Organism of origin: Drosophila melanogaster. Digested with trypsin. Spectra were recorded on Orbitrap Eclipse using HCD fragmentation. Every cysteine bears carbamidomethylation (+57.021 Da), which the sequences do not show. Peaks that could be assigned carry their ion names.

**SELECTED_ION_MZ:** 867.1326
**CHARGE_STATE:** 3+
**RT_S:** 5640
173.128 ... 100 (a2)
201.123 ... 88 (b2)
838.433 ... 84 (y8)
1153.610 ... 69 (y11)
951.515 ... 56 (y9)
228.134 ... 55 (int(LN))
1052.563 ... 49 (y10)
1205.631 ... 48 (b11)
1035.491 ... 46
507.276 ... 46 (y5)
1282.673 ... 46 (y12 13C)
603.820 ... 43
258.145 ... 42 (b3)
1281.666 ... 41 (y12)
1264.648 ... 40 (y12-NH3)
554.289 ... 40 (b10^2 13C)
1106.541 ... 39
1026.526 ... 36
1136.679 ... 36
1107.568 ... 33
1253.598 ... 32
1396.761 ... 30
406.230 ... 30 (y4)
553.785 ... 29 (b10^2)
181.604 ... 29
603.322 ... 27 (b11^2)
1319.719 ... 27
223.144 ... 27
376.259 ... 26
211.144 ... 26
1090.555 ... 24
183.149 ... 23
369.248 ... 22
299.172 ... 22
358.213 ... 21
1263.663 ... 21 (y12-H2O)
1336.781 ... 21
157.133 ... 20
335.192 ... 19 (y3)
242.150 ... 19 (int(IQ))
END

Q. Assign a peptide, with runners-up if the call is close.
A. SLGVSKFCLNVIQTTLSMLTASTK
Confidence: 0.99
Alternatives: n/a

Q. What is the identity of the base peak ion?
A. At m/z 173.128: a2, corresponding to the first 2 residues (SL), charge 1+, minus CO.